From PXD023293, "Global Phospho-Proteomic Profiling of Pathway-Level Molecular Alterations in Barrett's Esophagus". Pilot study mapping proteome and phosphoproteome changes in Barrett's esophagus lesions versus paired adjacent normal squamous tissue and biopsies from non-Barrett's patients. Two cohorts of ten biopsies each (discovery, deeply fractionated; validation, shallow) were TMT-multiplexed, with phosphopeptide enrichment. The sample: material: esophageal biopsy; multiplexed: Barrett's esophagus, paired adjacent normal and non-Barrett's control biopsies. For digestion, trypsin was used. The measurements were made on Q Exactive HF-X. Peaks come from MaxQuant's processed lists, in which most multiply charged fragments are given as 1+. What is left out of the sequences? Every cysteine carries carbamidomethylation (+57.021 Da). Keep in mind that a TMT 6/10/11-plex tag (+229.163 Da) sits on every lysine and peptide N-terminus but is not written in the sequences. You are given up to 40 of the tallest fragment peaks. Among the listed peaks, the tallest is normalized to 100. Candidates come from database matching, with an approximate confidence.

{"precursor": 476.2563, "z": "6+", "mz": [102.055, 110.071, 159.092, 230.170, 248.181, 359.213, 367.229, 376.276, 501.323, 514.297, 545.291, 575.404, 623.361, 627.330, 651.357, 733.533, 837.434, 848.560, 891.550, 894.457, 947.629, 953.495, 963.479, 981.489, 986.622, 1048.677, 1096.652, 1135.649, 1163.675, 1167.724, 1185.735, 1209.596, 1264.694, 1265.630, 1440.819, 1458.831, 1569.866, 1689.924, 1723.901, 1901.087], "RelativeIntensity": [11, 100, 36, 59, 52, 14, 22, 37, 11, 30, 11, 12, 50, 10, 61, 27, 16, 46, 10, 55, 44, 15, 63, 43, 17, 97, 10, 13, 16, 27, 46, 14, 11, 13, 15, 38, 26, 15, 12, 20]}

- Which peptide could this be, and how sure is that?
  HFHWGSLDGQGSEHTVDKK
Confidence: very strong, 99%

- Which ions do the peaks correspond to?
  376.28 = y1+, 733.53 = y2+, 848.56 = y3+, 947.63 = y4+, 1048.68 = y5+, 1185.74 = y6+, 1458.83 = y9+, 367.23 = b1+, 514.30 = b2+, 651.36 = b3+, 837.43 = b4+, 894.46 = b5+, 981.49 = b6+, 1209.60 = b8+, 1167.72 = y6-H2O+, 1440.82 = y9-H2O+, 1569.87 = y10-NH3+, 963.48 = b6-H2O+, 623.36 = a3+, 953.50 = a6+, 102.06 = imm E, 110.07 = imm H, 159.09 = imm W, 230.17 = whole tag

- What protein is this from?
  Carbonic anhydrase 2 (CA2, P00918), residues 94 to 112.

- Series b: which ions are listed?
  b1, b2, b3, b4, b5, b6 and b8.

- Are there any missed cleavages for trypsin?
  Number missed: 1, directly after K18.

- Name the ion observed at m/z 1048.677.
  It is y5+ at m/z 1048.677: the last 5 residues (TVDKK), charge 1+.